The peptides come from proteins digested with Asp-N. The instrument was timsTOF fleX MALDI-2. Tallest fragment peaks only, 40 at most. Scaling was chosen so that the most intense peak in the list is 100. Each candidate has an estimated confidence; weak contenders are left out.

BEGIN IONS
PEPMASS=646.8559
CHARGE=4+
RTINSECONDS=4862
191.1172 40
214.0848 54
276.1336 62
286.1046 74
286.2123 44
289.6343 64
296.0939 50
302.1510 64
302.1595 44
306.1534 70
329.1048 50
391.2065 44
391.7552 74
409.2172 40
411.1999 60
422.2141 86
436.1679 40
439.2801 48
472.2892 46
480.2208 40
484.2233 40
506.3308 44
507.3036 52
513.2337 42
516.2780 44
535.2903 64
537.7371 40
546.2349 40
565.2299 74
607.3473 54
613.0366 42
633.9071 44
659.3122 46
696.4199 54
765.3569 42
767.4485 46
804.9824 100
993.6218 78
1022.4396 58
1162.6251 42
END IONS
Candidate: DGSLNTANGFPVFATVILANHVAKK
Certainty: 60%
Competing matches: something unlisted, 40%
Fragment ions: b7 (659.3122) | y6 (696.4199) | y7 (767.4485) | y9 (993.6218)